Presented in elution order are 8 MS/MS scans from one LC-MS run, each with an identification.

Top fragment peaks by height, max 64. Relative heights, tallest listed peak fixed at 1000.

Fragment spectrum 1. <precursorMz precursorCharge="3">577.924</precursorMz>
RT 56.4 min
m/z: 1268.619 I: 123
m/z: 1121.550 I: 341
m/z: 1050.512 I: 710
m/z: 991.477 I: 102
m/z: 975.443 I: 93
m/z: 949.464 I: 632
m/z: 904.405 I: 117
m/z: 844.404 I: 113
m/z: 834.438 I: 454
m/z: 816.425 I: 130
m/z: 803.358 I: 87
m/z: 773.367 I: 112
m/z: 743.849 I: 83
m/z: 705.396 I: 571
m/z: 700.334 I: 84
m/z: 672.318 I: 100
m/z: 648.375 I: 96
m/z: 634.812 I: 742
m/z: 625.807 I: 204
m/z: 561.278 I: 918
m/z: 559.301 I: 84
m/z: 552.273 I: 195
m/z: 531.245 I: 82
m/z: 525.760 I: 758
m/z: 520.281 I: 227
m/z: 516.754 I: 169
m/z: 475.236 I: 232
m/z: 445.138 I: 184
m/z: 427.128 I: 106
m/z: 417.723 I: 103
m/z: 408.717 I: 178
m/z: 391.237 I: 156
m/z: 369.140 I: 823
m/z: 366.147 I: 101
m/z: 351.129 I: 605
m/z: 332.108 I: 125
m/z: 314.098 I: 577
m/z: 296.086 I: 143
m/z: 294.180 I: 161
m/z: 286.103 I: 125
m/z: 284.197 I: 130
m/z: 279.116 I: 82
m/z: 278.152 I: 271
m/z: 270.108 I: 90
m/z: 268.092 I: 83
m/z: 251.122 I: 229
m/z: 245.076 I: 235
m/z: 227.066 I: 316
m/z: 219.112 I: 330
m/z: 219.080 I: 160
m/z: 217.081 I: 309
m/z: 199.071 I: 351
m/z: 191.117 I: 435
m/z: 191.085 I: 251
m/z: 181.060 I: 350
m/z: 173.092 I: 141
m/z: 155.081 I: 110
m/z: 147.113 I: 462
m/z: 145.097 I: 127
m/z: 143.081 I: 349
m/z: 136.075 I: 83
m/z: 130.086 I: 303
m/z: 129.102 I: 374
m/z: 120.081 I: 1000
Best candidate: EDSMFATDEGKELMK with an M+1 precursor [near certain]
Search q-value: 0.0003 | Protein match: 6,7-dihydropteridine reductase (PBR_2298, D8DU33) | Position in protein: 122-136
Matched peaks:
mz,ion
120.081,F immonium
129.102,y1-H2O
130.086,y1-NH3
145.097,internal AT-CO
147.113,y1
155.081,internal AT-H2O
173.092,internal AT
191.085,internal SM-CO
191.117,internal FA-CO
217.081,a2
219.080,internal SM
219.112,internal FA
227.066,b2-H2O
245.076,b2
251.122,internal MF-CO
278.152,y2
279.116,internal MF
314.098,b3-H2O
332.108,b3
366.147,internal SMF
391.237,y3
408.717,y7-H2O++
417.723,y7++
445.138,b4-H2O
475.236,y8++
516.754,y9-H2O++
520.281,y4
525.760,y9++
552.273,y10-H2O++
561.278,y10++
625.807,y11-H2O++
634.812,y11++
648.375,y5
700.334,y12++
705.396,y6
743.849,y13++
816.425,y7-H2O
834.438,y7
949.464,y8
1050.512,y9
1121.550,y10
1268.619,y11

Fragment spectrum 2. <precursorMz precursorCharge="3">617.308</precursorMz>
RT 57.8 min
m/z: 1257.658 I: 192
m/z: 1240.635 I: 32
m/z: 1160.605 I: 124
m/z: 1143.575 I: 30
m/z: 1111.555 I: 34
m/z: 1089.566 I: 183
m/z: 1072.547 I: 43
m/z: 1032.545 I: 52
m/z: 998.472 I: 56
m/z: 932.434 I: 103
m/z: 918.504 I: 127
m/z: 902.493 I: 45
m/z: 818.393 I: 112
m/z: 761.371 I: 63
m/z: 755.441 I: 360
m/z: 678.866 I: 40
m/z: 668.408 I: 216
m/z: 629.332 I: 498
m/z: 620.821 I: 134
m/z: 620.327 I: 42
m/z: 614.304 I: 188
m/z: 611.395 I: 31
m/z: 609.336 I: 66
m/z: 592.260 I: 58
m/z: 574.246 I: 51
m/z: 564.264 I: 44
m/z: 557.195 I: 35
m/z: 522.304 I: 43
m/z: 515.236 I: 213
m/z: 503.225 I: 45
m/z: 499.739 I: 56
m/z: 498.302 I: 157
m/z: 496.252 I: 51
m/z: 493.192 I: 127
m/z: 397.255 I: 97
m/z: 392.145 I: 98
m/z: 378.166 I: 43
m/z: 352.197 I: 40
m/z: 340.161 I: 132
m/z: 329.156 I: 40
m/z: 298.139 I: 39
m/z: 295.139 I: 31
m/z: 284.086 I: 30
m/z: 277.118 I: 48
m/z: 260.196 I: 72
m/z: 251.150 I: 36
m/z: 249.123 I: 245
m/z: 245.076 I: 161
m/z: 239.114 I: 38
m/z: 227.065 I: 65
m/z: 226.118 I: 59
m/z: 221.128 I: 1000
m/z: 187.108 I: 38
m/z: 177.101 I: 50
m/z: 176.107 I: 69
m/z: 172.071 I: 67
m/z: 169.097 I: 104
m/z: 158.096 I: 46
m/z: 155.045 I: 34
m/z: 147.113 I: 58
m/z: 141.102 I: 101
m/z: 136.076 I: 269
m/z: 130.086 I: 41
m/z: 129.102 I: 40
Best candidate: TFEDVPAGNYSGITHIK with an M+1 precursor [near certain]
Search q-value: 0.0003 | Protein match: Uncharacterized protein (PBR_2807, D8DZI3) | Position in protein: 67-83
Matched peaks:
mz,ion
129.102,y1-H2O
130.086,y1-NH3
136.076,Y immonium
141.102,internal PA-CO
147.113,y1
169.097,internal PA
172.071,internal GN
221.128,a2
226.118,internal PAG
227.065,internal ED-H2O
239.114,internal TH
245.076,internal ED
249.123,b2
251.150,internal HI
260.196,y2
277.118,internal FE
340.161,internal PAGN
352.197,internal ITH
378.166,b3
392.145,internal FED
397.255,y3
493.192,b4
498.302,y4
503.225,internal PAGNY
564.264,a5
574.246,b5-H2O
592.260,b5
620.327,y12-H2O++
620.821,y12-NH3++
629.332,y12++
668.408,y6
678.866,y13++
755.441,y7
918.504,y8
1032.545,y9
1072.547,y10-NH3
1089.566,y10
1143.575,y11-NH3
1160.605,y11
1240.635,y12-NH3
1257.658,y12

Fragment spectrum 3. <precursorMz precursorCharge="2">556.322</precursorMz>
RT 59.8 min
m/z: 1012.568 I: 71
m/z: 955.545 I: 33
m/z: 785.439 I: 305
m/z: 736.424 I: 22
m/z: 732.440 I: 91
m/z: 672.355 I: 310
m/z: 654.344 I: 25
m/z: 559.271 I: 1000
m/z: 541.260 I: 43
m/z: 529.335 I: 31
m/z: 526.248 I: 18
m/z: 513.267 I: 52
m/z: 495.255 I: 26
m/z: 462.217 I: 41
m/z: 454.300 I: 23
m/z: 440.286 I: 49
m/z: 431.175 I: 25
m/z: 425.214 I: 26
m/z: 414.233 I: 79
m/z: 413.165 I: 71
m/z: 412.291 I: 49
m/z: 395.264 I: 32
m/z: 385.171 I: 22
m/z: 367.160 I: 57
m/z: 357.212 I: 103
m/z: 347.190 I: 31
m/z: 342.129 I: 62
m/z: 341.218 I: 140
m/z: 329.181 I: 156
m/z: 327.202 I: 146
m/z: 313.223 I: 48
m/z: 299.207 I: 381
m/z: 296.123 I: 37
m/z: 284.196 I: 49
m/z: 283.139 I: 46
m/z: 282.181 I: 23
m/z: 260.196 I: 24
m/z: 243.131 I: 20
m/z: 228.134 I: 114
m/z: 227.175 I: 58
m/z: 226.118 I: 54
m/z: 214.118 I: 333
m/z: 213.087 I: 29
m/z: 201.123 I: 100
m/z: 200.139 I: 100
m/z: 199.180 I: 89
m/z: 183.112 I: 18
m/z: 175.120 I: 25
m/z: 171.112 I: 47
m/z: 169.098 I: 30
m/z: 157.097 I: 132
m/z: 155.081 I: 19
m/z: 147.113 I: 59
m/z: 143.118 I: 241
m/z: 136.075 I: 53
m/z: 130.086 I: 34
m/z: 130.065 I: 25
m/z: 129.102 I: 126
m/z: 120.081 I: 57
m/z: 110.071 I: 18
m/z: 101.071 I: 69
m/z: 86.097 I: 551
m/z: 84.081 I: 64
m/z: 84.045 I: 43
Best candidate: VGGIIIPDT[Formyl]AK [very likely]
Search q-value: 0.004 | Protein match: Co-chaperonin GroES (groS, D8DZI5) | Position in protein: 21-31
Matched peaks:
mz,ion
84.081,K-NH3 immonium
86.097,L/I immonium
129.102,a2
130.086,y1-NH3
143.118,internal GI-CO
147.113,y1
157.097,b2
171.112,internal GI
199.180,internal II-CO
200.139,y2-H2O
201.123,y2-NH3
213.087,internal PD
214.118,b3
227.175,internal II
228.134,internal GGI
284.196,internal GII
299.207,a4
327.202,b4
329.181,y3-H2O
341.218,internal GGII
342.129,internal PDT[Formyl]
347.190,y3
412.291,a5
413.165,internal PDT[Formyl]A
440.286,b5
462.217,y4
541.260,y5-H2O
559.271,y5
654.344,y6-H2O
672.355,y6
785.439,y7
955.545,y9
1012.568,y10

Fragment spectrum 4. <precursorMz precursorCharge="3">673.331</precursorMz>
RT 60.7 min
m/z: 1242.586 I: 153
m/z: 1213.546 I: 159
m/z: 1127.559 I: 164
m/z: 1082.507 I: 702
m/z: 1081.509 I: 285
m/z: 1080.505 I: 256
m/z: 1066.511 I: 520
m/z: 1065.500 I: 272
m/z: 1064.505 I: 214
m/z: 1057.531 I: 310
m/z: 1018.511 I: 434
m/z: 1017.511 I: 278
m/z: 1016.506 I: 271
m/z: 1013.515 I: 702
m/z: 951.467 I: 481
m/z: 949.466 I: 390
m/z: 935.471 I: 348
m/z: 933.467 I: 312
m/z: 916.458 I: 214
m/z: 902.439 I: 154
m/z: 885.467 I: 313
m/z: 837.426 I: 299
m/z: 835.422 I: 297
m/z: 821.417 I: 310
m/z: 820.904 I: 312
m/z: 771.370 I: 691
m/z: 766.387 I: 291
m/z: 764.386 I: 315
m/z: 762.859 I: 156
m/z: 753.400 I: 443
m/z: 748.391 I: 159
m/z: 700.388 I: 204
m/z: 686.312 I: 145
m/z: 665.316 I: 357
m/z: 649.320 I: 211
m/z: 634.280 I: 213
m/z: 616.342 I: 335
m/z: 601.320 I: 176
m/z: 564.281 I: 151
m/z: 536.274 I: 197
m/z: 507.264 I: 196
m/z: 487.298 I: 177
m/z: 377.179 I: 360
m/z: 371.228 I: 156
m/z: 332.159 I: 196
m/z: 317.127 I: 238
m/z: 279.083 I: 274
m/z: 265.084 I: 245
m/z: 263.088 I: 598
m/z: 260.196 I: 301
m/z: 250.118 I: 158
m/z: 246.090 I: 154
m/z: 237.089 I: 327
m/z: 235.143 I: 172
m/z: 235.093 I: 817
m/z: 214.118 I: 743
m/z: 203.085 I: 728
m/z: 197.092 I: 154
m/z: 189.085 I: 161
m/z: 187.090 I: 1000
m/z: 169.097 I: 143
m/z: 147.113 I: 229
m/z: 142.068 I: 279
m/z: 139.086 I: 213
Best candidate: VNYVGLEDNPYHELAQR with an M+1 precursor [near certain]
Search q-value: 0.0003 | Protein match: Methionine gamma-lyase (L-methioninase) (PBR_0759, D8DY28) | Position in protein: 303-319
Matched peaks:
mz,ion
197.092,b2-NH3
214.118,b2
377.179,b3
487.298,y4
507.264,y8++
564.281,y9++
616.342,y5
686.312,y11++
753.400,y6
762.859,y13-NH3++
771.370,y13++
820.904,y14++
902.439,y15++
916.458,y7
1013.515,y8
1127.559,y9
1242.586,y10

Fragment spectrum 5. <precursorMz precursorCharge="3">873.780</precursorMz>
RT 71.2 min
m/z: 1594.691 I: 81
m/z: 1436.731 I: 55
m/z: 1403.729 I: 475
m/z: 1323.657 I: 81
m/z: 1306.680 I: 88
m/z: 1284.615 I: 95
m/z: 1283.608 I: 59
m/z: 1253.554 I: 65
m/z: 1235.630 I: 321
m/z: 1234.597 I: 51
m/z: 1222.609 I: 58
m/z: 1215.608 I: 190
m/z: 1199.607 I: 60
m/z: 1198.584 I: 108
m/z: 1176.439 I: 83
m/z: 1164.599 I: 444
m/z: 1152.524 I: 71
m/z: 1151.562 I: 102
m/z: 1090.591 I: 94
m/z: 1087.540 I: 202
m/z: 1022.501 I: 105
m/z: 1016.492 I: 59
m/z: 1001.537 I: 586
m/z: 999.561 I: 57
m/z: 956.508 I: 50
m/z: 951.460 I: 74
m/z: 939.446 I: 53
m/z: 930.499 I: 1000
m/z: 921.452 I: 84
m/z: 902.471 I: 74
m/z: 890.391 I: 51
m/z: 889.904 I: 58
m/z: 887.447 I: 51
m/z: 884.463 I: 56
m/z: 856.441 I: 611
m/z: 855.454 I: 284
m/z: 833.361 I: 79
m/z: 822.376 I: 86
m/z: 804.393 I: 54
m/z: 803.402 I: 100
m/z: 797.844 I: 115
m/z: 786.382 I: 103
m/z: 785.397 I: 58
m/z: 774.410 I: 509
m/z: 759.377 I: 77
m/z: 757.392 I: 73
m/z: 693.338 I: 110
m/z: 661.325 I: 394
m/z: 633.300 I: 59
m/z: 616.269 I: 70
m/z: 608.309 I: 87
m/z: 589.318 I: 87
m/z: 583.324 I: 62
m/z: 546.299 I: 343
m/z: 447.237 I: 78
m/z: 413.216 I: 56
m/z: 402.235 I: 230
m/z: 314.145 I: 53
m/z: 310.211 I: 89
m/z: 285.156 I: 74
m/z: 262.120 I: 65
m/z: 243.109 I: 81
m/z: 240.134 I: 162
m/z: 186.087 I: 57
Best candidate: FNGQSVGIVANQPAAYAGVLDVNASR with an M+1 precursor [near certain]
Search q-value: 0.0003 | Protein match: Propionyl-CoA carboxylase beta chain (PBR_1932, D8DWA4) | Position in protein: 317-342
Matched peaks:
mz,ion
186.087,internal GQ
240.134,internal PAA
243.109,internal NQ
262.120,b2
285.156,internal VAN
314.145,internal ANQ
413.216,internal VANQ
546.299,y5
616.269,b6-NH3
633.300,b6
661.325,y6
757.392,y7-NH3
774.410,y7
785.397,b8-H2O
786.382,b8-NH3
803.402,b8
856.441,y8-NH3
884.463,b9-H2O
902.471,b9
930.499,y9
956.508,y19-NH3++
1001.537,y10
1087.540,b11
1164.599,y11
1198.584,b12-NH3
1215.608,b12
1235.630,y12
1306.680,y13
1403.729,y14
1436.731,b15-H2O

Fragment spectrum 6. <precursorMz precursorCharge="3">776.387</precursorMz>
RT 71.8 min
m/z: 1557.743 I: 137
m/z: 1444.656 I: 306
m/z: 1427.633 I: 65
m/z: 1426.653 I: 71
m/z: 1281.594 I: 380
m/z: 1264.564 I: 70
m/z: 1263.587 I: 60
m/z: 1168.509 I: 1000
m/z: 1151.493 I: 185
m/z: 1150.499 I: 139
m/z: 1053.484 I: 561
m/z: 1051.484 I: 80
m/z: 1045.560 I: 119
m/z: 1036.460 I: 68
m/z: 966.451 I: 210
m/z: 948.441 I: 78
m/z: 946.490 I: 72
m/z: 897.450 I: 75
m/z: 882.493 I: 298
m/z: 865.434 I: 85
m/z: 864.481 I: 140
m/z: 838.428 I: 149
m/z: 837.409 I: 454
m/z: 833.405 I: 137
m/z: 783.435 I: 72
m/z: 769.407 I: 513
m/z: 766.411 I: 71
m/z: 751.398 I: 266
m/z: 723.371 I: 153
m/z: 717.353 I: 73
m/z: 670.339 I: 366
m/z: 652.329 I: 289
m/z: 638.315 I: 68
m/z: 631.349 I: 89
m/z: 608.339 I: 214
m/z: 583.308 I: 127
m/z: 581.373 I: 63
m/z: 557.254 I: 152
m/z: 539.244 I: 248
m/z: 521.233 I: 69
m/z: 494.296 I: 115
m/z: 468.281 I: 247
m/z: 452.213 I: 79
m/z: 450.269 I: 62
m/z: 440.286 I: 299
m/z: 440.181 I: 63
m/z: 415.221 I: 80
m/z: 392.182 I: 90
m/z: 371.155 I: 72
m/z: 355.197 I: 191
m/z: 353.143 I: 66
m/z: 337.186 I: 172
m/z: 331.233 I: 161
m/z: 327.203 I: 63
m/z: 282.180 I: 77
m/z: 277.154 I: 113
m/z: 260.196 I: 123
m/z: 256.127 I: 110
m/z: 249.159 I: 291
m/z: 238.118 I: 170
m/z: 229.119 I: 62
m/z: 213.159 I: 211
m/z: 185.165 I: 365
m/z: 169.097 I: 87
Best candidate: IVSDPASVIYIDSENDNYALK with an M+1 precursor [near certain]
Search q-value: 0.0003 | Protein match: Uncharacterized protein (PBR_1962, D8DWD2) | Position in protein: 47-67
Matched peaks:
mz,ion
169.097,internal PA
185.165,a2
213.159,b2
229.119,internal ID
238.118,internal PAS-H2O
249.159,internal IY-CO
256.127,internal PAS
260.196,y2
277.154,internal IY
282.180,b3-H2O
331.233,y3
355.197,internal PASV
371.155,internal SDPA
392.182,internal YID
415.221,b4
468.281,internal PASVI
494.296,y4
583.308,b6
608.339,y5
631.349,internal PASVIY
652.329,b7-H2O
670.339,b7
723.371,y6
751.398,b8-H2O
769.407,b8
837.409,y7
864.481,b9-H2O
882.493,b9
948.441,y8-H2O
966.451,y8
1036.460,y9-NH3
1045.560,b10
1053.484,y9
1150.499,y10-H2O
1151.493,y10-NH3
1168.509,y10
1263.587,y11-H2O
1264.564,y11-NH3
1281.594,y11
1426.653,y12-H2O
1427.633,y12-NH3
1444.656,y12
1557.743,y13

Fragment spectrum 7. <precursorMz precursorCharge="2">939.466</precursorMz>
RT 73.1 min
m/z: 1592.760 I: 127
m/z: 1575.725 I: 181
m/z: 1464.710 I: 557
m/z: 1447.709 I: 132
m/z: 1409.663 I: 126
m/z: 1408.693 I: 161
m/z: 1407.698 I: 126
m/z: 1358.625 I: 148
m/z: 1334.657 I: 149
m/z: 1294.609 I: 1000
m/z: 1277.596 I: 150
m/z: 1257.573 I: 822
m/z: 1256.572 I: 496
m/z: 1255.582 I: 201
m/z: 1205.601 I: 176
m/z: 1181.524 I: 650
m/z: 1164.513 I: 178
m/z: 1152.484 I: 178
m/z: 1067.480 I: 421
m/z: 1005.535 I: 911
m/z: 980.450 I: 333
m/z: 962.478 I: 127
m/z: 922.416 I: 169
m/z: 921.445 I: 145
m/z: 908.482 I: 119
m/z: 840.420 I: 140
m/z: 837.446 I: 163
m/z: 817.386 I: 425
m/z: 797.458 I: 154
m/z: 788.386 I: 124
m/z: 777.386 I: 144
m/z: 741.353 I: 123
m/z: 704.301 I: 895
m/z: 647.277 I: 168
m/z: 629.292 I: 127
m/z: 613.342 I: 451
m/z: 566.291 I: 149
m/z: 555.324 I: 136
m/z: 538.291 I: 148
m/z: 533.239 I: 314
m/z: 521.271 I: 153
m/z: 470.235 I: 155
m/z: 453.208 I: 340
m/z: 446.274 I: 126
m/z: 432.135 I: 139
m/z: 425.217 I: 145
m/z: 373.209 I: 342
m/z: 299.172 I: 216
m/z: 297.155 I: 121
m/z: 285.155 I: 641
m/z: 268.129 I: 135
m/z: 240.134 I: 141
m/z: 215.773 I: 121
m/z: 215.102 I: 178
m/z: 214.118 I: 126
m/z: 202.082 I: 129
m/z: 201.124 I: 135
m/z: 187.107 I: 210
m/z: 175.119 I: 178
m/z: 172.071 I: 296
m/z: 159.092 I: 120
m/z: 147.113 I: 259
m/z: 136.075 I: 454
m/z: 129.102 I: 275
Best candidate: NGLQGILNSYIGNC[Carbamidomethyl]PEK with an M+1 precursor [near certain]
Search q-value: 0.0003 | Protein match: Aminopeptidase (PBR_2509, D8DZE9) | Position in protein: 170-186
Matched peaks:
mz,ion
129.102,y1-H2O
136.075,Y immonium
147.113,y1
172.071,b2
202.082,internal NS
268.129,b3-NH3
285.155,b3
299.172,internal GLQ
373.209,y3
453.208,b5-NH3
470.235,b5
533.239,y4
566.291,b6-NH3
647.277,y5
704.301,y6
817.386,y7
980.450,y8
1067.480,y9
1181.524,y10
1294.609,y11
1407.698,y12
1408.693,y12 iso1
1464.710,y13
1592.760,y14

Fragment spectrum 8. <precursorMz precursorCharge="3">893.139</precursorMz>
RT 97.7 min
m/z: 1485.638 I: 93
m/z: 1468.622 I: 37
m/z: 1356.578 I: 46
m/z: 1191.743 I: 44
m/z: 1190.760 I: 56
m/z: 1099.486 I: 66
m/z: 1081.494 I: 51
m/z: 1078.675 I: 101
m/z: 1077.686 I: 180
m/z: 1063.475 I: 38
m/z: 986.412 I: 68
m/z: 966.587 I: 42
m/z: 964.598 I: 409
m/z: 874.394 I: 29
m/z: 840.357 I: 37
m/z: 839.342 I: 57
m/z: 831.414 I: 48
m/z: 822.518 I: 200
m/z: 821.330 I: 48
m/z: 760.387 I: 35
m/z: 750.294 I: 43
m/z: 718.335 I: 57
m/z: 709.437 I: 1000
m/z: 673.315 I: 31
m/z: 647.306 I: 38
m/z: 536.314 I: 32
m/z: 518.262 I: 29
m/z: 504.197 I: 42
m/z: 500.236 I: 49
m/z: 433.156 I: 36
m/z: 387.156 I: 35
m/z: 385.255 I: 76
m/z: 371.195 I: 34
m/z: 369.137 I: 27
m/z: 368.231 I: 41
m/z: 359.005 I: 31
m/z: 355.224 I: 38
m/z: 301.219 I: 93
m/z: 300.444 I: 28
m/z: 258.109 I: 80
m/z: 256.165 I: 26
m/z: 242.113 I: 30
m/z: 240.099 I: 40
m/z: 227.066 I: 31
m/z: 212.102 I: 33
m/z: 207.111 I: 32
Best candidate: ASTEDTYAFIEQELLAAIPNLPLR with an M+2 precursor [very likely]
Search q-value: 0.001 | Protein match: SusD/RagB family protein (PBR_0284, D8DV05) | Position in protein: 192-215
Matched peaks:
mz,ion
212.102,internal PN
240.099,internal EQ-H2O
242.113,b3-H2O
256.165,internal LAA
258.109,internal EQ
355.224,y6++
368.231,y3-NH3
371.195,internal IEQ
385.255,y3
433.156,internal STED
500.236,internal IEQE
504.197,b5
518.262,internal FIEQ
709.437,y6
750.294,b7-H2O
821.330,b8-H2O
822.518,y7
839.342,b8
964.598,y9
986.412,b9
1077.686,y10
1081.494,b10-H2O
1099.486,b10
1190.760,y11
1356.578,b12
1468.622,b13-NH3
1485.638,b13

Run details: Material from Segatella baroniae B14 was analysed. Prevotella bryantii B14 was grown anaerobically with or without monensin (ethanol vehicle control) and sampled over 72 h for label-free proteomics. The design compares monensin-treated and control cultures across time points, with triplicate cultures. Sample details: strain: B14; material: cells; medium: M2-B. Enzymatic digestion was performed using trypsin. Instrument = Q Exactive HF; fragmentation = HCD.